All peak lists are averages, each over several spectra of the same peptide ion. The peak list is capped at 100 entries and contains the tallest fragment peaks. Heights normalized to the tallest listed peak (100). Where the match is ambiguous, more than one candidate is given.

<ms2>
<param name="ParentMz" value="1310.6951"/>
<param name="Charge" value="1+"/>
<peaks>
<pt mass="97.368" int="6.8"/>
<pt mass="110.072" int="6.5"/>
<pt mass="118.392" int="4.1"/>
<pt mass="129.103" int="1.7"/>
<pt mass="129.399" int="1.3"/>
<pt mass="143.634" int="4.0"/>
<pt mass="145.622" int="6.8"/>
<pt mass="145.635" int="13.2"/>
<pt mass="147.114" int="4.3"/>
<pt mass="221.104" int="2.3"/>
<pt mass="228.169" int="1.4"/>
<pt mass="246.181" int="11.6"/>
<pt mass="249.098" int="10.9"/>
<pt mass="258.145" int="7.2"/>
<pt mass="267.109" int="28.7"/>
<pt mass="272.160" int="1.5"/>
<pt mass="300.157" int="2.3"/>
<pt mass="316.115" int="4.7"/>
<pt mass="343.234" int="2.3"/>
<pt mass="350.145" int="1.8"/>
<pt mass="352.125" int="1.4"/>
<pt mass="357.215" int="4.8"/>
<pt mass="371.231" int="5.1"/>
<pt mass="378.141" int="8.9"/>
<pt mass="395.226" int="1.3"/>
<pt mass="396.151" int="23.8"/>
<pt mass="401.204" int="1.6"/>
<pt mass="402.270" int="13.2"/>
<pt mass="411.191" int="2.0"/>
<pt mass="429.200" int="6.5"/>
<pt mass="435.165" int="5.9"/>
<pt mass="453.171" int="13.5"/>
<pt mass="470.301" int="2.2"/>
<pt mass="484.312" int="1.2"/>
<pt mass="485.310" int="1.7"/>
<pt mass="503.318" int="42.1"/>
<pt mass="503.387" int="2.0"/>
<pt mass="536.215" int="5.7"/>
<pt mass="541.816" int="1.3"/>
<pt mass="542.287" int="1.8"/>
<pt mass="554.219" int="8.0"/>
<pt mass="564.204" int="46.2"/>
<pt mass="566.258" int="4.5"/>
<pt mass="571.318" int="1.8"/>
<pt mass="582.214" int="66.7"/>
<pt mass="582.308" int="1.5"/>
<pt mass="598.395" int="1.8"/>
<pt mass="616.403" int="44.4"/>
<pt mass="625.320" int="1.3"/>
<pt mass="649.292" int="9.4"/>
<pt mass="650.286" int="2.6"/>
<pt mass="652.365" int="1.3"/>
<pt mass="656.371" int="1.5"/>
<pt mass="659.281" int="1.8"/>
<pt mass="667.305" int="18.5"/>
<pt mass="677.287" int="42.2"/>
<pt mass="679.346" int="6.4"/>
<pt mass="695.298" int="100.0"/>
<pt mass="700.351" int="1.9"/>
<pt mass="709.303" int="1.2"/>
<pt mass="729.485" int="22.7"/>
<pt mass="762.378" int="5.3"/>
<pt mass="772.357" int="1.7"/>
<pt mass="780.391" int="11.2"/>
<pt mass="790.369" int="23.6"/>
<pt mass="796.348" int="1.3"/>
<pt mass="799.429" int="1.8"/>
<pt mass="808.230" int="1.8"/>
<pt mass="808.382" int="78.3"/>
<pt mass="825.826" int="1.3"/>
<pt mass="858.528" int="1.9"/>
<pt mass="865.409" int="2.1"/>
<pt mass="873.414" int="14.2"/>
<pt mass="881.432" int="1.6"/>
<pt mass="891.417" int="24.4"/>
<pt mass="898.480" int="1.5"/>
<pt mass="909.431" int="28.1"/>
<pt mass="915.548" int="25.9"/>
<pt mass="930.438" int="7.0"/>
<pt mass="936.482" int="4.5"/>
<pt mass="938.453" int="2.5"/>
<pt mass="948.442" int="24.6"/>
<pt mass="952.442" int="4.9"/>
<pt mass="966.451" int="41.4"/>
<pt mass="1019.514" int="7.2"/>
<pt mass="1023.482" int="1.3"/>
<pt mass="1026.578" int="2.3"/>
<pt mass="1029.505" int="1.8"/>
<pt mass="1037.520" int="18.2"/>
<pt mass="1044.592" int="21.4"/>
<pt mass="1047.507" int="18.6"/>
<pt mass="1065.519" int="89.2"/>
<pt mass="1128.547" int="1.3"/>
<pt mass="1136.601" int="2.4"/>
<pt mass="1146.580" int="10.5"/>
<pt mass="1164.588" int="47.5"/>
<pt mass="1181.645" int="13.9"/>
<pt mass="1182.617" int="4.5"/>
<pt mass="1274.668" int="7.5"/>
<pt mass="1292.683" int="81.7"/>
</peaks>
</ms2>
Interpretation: EHEGEIITGVVK (99%)
Modified residues: none
Calculated mass: 1309.6878 Da
Intensity explained: 81%
Bond coverage: 11 of 11
Stretches of unproven order: none
Marked peaks: 695.298 b6 | 1065.519 b10 | 1292.683 precursor-H2O | 808.382 b7 | 582.214 b5 | 1164.588 b11 | 616.403 y6 | 677.287 b6-H2O | 503.318 y5 | 966.451 b9 | 267.109 b2 | 909.431 b8 | 915.548 y9 | 948.442 b9-H2O | 891.417 b8-H2O | 396.151 b3 | 790.369 b7-H2O | 729.485 y7 | 1044.592 y10 | 1047.507 b10-H2O | 667.305 a6 | 1037.520 a10 | 1181.645 y11 | 453.171 b4 | 402.270 y4 | 246.181 y2 | 780.391 a7 | 1146.580 b11-H2O | 554.219 a5 | 258.145 int. TGV | 110.072 Imm-H | 429.200 int. EGEI | 371.231 int. ITGV | 357.215 int. TGVV | 316.115 int. EGE | 147.114 y1 | 938.453 a9 | 1136.601 a11 | 300.157 int. GEI | 1026.578 y10-H2O | 858.528 y8 | 598.395 y6-H2O | 129.103 y1-H2O | 881.432 a8 | 272.160 int. ITG | 228.169 y2-H2O

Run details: Species of origin: Escherichia coli. Fragmentation by HCD.